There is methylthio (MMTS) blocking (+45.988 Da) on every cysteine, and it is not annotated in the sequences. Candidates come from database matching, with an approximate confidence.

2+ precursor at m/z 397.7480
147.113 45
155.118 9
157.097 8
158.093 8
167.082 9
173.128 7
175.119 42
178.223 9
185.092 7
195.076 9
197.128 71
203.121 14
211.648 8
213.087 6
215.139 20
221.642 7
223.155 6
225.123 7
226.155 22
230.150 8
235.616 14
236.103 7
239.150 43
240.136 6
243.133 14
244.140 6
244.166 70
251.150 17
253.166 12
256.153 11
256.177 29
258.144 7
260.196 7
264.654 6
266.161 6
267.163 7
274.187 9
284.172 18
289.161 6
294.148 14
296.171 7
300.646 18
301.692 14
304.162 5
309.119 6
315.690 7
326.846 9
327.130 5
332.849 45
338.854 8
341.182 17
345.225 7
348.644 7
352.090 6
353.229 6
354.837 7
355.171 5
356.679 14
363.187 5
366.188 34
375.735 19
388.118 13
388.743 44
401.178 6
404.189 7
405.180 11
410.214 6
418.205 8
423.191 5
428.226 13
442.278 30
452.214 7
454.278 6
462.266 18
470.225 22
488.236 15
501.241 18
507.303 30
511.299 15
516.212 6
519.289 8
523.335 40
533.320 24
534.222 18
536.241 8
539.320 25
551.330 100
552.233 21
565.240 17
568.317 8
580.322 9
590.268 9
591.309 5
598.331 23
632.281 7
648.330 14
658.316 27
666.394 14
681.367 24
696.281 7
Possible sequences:
  VRPPTPK [moderate]
Peak labels: {"147.113": "y1", "244.166": "y2", "539.320": "y5", "256.177": "b2", "353.229": "b3", "551.330": "b5", "226.155": "y2-H2O", "239.150": "b2-NH3", "533.320": "b5-H2O", "267.163": "b5-H2O²⁺", "315.690": "b6-H2O²⁺", "523.335": "a5", "388.743": "prec-H2O²⁺"}

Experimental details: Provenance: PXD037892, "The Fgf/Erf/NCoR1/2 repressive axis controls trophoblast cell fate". Organism of origin: Mus musculus. Anti-FLAG M2 co-immunoprecipitation from nuclear extracts of Tbl1x-3xFlag trophoblast stem cells; on-bead trypsin/LysC digestion; nano RSLC coupled to Orbitrap Fusion Lumos or Q Exactive HF. The sample: strain: TSGFP trophoblast stem cell line; material: trophoblast stem cells; genotype: Tbl1x-3xFlag overexpression; treatment: PD0325901; dose: 3 µM; extract: anti-FLAG co-immunoprecipitation of nuclear extract, on-bead digest; method: Orbitrap Fusion Lumos. Proteins were proteolysed with trypsin. Fragmentation used: HCD.